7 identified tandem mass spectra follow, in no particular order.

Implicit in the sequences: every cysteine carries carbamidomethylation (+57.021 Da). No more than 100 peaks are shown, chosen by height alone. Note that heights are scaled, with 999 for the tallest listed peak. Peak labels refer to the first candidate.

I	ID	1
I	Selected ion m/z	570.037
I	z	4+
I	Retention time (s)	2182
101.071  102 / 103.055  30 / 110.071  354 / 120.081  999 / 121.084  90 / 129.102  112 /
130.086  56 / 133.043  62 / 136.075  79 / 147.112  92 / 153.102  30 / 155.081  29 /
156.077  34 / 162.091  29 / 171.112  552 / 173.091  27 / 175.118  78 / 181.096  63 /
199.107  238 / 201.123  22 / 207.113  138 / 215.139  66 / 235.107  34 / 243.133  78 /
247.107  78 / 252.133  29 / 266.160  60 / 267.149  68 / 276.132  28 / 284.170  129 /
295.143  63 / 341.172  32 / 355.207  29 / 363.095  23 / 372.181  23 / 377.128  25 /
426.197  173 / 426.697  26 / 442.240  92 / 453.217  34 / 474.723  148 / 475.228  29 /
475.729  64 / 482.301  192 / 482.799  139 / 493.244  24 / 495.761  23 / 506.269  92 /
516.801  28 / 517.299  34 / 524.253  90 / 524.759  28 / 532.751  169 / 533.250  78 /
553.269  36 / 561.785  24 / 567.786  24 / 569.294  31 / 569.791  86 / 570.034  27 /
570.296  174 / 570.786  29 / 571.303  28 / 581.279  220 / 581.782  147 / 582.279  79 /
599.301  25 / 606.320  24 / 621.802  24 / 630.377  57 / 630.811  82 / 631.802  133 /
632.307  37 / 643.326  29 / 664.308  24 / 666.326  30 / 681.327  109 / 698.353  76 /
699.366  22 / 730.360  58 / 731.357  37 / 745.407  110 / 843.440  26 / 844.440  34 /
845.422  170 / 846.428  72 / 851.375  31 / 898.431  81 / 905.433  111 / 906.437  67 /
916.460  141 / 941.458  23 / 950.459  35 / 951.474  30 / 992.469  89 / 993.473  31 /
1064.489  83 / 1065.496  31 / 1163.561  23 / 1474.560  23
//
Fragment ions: Imm-Q (101.071), Imm-H (110.071), Imm-F (120.081), Imm-F isotope (121.084), y(1)-H2O (129.102), y(1)-NH3 (130.086), y(1) (147.112), internal TA-H2O (155.081), a(2) (171.112), internal TA (173.091), b(2)-H2O (181.096), b(2) (199.107), internal VT (201.123), y(2)-H2O (266.160), internal FQ (276.132), y(2) (284.170), y(6)-NH3++ (341.172), y(3) (355.207), y(4) (442.240), internal AFQQ (475.228), y(5)-NH3 (553.269), p++++ (570.034), internal PTAVTE (599.301), b(12)++ (631.802), b(12)++ isotope (632.307), b(13)++ (681.327), y(6) (698.353), y(7) (845.422), y(7) isotope (846.428), y(16)++ (905.433), y(8) (916.460)
Best hit: TPPTAVTEHDVNVAFQQSAHK
Posterior probability: 99%
Chemical formula: C99H153N29O33
Theoretical neutral mass: 2276.1186 Da
Intensity explained: 49%

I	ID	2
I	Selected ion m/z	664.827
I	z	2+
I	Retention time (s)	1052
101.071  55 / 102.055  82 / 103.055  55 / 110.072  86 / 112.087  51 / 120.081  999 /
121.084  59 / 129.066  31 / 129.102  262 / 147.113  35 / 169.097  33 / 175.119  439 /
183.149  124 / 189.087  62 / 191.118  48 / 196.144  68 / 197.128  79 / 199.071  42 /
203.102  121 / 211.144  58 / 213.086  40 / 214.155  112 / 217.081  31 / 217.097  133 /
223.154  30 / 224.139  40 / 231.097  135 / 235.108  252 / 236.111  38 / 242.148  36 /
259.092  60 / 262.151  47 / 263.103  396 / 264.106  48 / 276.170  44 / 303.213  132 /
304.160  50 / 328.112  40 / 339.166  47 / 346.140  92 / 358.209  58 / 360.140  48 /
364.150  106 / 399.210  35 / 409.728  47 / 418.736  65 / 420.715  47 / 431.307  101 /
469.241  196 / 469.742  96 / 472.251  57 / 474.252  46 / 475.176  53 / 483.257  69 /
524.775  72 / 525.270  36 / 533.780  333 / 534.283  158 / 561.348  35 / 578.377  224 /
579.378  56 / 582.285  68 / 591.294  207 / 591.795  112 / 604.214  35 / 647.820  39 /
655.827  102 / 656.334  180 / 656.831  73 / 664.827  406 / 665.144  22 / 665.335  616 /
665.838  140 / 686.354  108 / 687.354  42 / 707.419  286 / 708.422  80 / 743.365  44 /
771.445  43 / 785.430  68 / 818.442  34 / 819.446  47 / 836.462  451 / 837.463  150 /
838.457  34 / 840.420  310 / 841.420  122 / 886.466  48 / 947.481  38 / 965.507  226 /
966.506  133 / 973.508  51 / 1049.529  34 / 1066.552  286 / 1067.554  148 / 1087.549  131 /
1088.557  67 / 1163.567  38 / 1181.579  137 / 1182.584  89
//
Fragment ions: Imm-E (102.055), Imm-R-NH3 (112.087), Imm-F (120.081), Imm-F isotope (121.084), y(1) (175.119), internal DT-CO (189.087), internal DT-H2O (199.071), internal TE-CO (203.102), internal TE-H2O (213.086), internal DT (217.081), internal TE (231.097), a(2) (235.108), a(2) isotope (236.111), internal EE (259.092), b(2) (263.103), b(2) isotope (264.106), internal FK (276.170), y(2) (303.213), b(3)-H2O (346.140), internal TEE (360.140), b(3) (364.150), y(6)-H2O++ (409.728), y(6)++ (418.736), y(3) (431.307), y(7)-H2O++ (474.252), y(7)++ (483.257), y(8)-H2O++ (524.775), y(8)++ (533.780), y(8)++ isotope (534.283), y(4)-NH3 (561.348), y(4) (578.377), y(4) isotope (579.378), y(9)-H2O++ (582.285), y(9)++ (591.294), y(9)++ isotope (591.795), p-H2O++ (655.827), p++ (664.827), p++ isotope (665.335), p++ 2nd isotope (665.838), y(5) (707.419), y(5) isotope (708.422), y(6) (836.462), y(6) isotope (837.463), y(7) (965.507), y(7) isotope (966.506), y(8)-NH3 (1049.529), y(8) (1066.552), y(8) isotope (1067.554), y(9)-H2O (1163.567), y(9) (1181.579), y(9) isotope (1182.584)
Best hit: FDTEEEFKKR
Posterior probability: 99%
Chemical formula: C59H89N15O20
Theoretical neutral mass: 1327.6408 Da
Intensity explained: 70%

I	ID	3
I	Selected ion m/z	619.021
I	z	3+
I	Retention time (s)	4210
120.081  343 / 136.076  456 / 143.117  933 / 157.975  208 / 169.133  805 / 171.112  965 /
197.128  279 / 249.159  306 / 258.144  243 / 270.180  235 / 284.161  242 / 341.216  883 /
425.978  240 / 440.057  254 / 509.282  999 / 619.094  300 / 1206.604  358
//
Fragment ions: Imm-F (120.081), Imm-Y (136.076), a(2) (143.117), internal PV-CO (169.133), b(2) (171.112), internal PV (197.128), y(2)-NH3 (258.144), b(3) (270.180), internal PVS (284.161), b(4) (341.216), y(4) (509.282)
Best hit: GLVAIPVSIFYSVPHQK
Posterior probability: 90%
Chemical formula: C89H139N21O22
Theoretical neutral mass: 1854.0404 Da
Intensity explained: 79%

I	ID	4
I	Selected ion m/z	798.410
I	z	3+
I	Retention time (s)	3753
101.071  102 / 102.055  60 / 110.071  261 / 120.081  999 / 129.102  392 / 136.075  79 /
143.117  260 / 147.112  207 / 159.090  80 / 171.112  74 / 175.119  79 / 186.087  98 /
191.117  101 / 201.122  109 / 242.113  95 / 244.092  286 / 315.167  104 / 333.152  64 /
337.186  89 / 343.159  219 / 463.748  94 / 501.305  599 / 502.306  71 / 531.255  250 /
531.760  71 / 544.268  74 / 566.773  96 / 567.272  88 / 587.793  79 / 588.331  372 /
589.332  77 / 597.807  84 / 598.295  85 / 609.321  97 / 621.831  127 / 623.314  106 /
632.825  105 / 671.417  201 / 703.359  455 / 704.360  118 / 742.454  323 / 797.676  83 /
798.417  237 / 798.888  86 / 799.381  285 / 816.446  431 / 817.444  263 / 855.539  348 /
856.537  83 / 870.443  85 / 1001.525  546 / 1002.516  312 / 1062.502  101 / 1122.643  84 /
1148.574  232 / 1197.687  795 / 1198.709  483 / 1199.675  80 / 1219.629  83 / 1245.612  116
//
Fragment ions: Imm-Q (101.071), Imm-E (102.055), Imm-H (110.071), Imm-F (120.081), y(1)-H2O (129.102), Imm-Y (136.075), a(2) (143.117), y(1) (147.112), b(2) (171.112), internal GQ (186.087), internal SL (201.122), internal SPG (242.113), internal FGQ (333.152), y(9)-H2O++ (463.748), y(5) (501.305), y(5) isotope (502.306), b(9)++ (531.255), b(9)++ isotope (531.760), b(10)++ (587.793), y(6) (588.331), y(6) isotope (589.332), b(11)++ (623.314), y(7) (703.359), y(7) isotope (704.360), y(8) (816.446), y(8) isotope (817.444), y(10) (1001.525), y(11) (1148.574), y(12) (1219.629), b(11) (1245.612)
Best hit: GIAHKYEFDLAFGQLDSPGSLK
Posterior probability: 90%
Chemical formula: C110H165N27O33
Theoretical neutral mass: 2392.2063 Da
Intensity explained: 56%

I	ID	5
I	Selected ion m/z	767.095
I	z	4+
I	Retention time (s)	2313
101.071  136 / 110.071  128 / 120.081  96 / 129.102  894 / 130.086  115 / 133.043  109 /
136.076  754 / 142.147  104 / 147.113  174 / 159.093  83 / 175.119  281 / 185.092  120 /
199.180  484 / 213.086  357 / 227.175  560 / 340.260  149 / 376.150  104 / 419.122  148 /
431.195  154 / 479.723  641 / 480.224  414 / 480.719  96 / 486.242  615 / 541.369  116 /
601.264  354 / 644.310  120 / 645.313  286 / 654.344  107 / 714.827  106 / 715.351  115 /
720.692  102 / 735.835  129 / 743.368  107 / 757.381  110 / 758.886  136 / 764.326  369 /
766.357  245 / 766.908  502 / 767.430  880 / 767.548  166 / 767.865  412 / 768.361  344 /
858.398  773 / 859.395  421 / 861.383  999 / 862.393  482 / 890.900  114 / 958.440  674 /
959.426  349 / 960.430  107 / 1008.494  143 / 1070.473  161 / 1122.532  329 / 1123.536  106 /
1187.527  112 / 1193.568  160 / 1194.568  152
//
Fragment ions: Imm-Q (101.071), Imm-H (110.071), Imm-C(cam) (133.043), Imm-Y (136.076), Imm-W (159.093), y(1) (175.119), internal DP-CO (185.092), internal DP (213.086), internal PDY (376.150), internal CEE (419.122), y(7)++ (431.195), y(8)++ (479.723), y(8)++ isotope (480.224), y(4) (486.242), y(5) (601.264), b(5) (644.310), b(6) (743.368), y(6) (764.326), b(7) (858.398), b(7) isotope (859.395), y(7) (861.383), y(7) isotope (862.393), y(8) (958.440), b(9) (1070.473), y(10) (1187.527)
Best hit: KAEWEVDPDYCEEVKQTPPYDSSHR
Posterior probability: 90%
Chemical formula: C133H193N35O47S
Theoretical neutral mass: 3064.3509 Da
Intensity explained: 52%

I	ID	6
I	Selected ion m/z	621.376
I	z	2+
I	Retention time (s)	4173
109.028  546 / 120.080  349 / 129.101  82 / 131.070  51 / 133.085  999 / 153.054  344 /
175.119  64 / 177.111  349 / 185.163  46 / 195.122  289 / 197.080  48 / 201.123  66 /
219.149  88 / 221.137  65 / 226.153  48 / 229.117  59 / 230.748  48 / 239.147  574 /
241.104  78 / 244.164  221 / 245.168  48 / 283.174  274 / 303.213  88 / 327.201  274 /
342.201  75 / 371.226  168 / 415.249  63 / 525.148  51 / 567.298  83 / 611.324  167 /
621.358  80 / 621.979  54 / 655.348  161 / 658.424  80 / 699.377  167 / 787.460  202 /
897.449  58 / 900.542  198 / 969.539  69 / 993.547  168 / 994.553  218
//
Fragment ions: y(1) (175.119), a(2) (201.123), b(2) (229.117), y(2) (303.213), b(3) (342.201), y(5) (658.424), y(6) (787.460), y(7) (900.542)
Best hit: LDILELLEKR
Posterior probability: 90%
Chemical formula: C56H100N14O17
Theoretical neutral mass: 1240.7391 Da
Intensity explained: 12%

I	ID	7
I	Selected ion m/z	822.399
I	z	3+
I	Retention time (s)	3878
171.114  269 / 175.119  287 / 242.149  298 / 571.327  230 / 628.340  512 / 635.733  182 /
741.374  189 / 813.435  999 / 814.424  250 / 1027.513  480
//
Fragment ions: b(2) (171.114), y(1) (175.119), b(3) (242.149), y(5) (571.327), y(6) (628.340), b(8) (741.374), y(10) (1027.513)
Best hit: VAALAEGEPEGPWMDVGQGPGLER
Posterior probability: 90%
Chemical formula: C107H165N29O36S
Theoretical neutral mass: 2464.1693 Da
Intensity explained: 61%

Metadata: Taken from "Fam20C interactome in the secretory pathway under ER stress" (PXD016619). Sample organism: Homo sapiens. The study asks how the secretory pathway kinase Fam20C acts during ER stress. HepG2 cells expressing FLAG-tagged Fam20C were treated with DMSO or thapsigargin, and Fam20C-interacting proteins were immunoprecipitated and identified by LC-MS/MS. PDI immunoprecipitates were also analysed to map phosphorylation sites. The sample: strain: HepG2; material: cells; genotype: FLAG-tagged Fam20C overexpression; extract: anti-FLAG immunoprecipitation, in-gel digest. The proteins were cleaved with trypsin. Fragmentation by HCD; spectra measured on Q Exactive.